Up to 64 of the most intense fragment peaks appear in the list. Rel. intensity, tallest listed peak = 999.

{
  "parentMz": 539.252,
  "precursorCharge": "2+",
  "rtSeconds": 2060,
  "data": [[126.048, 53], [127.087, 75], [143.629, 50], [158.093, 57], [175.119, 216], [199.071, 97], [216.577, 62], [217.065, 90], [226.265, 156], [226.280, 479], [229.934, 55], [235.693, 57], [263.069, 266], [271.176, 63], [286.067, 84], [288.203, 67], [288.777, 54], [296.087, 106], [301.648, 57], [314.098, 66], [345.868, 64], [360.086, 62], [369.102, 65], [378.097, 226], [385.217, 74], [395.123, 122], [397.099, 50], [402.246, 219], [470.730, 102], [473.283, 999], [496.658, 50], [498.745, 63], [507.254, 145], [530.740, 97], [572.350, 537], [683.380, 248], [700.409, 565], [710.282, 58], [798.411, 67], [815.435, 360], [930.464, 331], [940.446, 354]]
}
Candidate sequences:
* M[+15.9949]DDQVANIR (prob. 99%)
PTMs: oxidation on M1; Chemical formula: C42H72N14O17S; Matched intensity: 67%; From protein: Guanylate kinase 1 (CHLRE_08g377350v5, A0A2K3DHS7); Position in protein: 750-758; Protein's organism: Chlamydomonas reinhardtii; Measured neutral mass: 1076.489 Da
Annotation:
175.119,y1
288.203,y2
402.246,y3
473.283,y4
572.350,y5
700.409,y6
815.435,y7
930.464,y8
263.069,b2
378.097,b3
158.093,y1-NH3
271.176,y2-NH3
385.217,y3-NH3
683.380,y6-NH3
798.411,y7-NH3
199.071,b2-CH4SO
314.098,b3-CH4SO
360.086,b3-H2O
507.254,precursor-CH4SO^2+
530.740,precursor-NH3^2+

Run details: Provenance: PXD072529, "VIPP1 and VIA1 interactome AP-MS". Organisms in this study: Synechocystis sp. PCC 6803 and Chlamydomonas reinhardtii. Sample details: extract: co-immunoprecipitation eluate, in-gel trypsin digest. The peptides come from proteins digested with trypsin. MS2 fragmentation method: HCD.